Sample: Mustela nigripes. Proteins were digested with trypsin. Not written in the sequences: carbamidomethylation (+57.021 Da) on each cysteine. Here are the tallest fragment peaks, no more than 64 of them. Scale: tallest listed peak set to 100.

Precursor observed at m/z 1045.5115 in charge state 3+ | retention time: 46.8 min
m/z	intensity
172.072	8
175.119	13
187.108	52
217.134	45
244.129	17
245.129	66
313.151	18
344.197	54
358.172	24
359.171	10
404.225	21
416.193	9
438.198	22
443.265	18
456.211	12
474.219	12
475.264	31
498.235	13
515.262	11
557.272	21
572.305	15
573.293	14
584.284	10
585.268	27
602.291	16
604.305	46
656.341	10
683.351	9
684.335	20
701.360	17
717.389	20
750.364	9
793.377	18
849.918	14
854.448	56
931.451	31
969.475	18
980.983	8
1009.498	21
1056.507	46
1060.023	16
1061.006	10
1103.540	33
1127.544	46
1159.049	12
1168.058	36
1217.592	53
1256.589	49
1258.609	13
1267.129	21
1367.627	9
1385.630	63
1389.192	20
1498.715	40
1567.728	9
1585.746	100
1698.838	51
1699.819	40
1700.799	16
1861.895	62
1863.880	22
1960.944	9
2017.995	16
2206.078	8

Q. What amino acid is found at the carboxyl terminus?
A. Residue: arginine (R).

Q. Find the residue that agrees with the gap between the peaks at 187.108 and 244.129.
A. The spacing comes out at 57.021. That corresponds to glycine (G), residue mass 57.021.

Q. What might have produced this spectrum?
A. SVGNPFVVESTGVYLSLEEASDHIEAGATR
Match probability: 99%
Next best: none

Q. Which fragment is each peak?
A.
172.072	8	internal GN
175.119	13	y1
187.108	52	b2
217.134	45	internal PF-CO
244.129	17	b3
245.129	66	internal PF
313.151	18	n/a
344.197	54	internal PFV
358.172	24	b4
359.171	10	internal NPF
404.225	21	y4
416.193	9	internal GNPF
438.198	22	b5-NH3
443.265	18	internal PFVV
456.211	12	n/a
474.219	12	n/a
475.264	31	y5
498.235	13	n/a
515.262	11	n/a
557.272	21	n/a
572.305	15	internal PFVVE
573.293	14	n/a
584.284	10	b6-H2O
585.268	27	b6-NH3
602.291	16	b6
604.305	46	y6
656.341	10	n/a
683.351	9	b7-H2O
684.335	20	b7-NH3
701.360	17	b7
717.389	20	y7
750.364	9	n/a
793.377	18	y15++
849.918	14	y16++
854.448	56	y8
931.451	31	y17++
969.475	18	y9
980.983	8	y18++
1009.498	21	y19++
1056.507	46	y10
1060.023	16	y20++
1061.006	10	n/a
1103.540	33	y21++
1127.544	46	y11
1159.049	12	y22-H2O++
1168.058	36	y22++
1217.592	53	y23++
1256.589	49	y12
1258.609	13	y24-NH3++
1267.129	21	y24++
1367.627	9	y13-H2O
1385.630	63	y13
1389.192	20	y26++
1498.715	40	y14
1567.728	9	y15-H2O
1585.746	100	y15
1698.838	51	y16
1699.819	40	n/a
1700.799	16	n/a
1861.895	62	y17
1863.880	22	n/a
1960.944	9	n/a
2017.995	16	y19
2206.078	8	y21

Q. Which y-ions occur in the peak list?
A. y1, y4, y5, y6, y7, y8, y9, y10, y11, y12, y13, y14, y15, y16, y17, y18, y19, y20, y21, y22, y23, y24 and y26.

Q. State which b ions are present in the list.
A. b2, b3, b4, b6 and b7.

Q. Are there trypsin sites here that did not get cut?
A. Missed sites: 0.

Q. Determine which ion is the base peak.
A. That peak, m/z 1585.746, is y15: the last 15 residues (SLEEASDHIEAGATR), charge 1+.